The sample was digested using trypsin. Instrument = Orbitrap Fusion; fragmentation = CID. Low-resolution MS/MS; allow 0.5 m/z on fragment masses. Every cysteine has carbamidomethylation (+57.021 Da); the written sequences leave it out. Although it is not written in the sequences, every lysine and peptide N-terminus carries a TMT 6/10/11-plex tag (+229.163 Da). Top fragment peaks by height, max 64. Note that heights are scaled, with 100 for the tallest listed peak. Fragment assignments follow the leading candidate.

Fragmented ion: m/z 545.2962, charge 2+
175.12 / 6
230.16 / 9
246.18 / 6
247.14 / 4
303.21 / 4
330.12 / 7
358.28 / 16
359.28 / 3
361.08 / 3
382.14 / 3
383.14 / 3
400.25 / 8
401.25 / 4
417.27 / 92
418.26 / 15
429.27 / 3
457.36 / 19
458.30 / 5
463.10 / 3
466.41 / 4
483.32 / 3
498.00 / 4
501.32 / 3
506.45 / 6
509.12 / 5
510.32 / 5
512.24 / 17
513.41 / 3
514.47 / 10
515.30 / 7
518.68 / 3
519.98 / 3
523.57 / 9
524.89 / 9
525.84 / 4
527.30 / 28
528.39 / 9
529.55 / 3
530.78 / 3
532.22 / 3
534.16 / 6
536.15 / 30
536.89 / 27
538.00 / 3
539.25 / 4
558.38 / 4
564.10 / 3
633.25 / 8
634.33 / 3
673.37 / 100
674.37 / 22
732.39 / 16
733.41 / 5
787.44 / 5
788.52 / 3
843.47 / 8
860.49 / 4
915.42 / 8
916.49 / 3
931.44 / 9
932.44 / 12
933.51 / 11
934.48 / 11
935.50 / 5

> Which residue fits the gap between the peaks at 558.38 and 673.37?
A difference of 114.99 is observed; it matches aspartate (D), residue mass 115.03.

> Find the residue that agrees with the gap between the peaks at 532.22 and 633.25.
Observed 101.03, residue mass 101.05, matched to threonine (T).

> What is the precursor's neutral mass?
The value is 1088.578 Da, the product of (m/z − 1.00728) and 2.

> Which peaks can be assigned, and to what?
{"y1+ +R": 175.12, "y2+ +Q": 303.21, "y3+ +N": 417.27, "y4+ +D": 532.22, "y5+ +T": 633.25, "y6+ +V": 732.39, "b1+ +Q": 358.28, "b2+ +V": 457.36, "b3+ +T": 558.38, "b4+ +D": 673.37, "b5+ +N": 787.44, "b6+ +Q": 915.42, "y3-NH3+": 400.25, "a2+": 429.27, "precursor-H2O++": 536.15, "b1+ 13C": 359.28, "y3+ 13C": 418.26, "b2+ 13C": 458.30, "y5+ 13C": 634.33, "b4+ 13C": 674.37, "y6+ 13C": 733.41, "b5+ 13C": 788.52, "b6+ 13C": 916.49}

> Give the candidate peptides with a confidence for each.
QVTDNQR
Confidence: 0.99

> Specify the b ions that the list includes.
b1, b2, b3, b4, b5 and b6.

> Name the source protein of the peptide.
Phosphatidylinositol 4-phosphate 3-kinase C2 domain-containing subunit alpha (PIK3C2A, O00443), residues 47 to 53.

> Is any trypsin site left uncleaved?
No, none.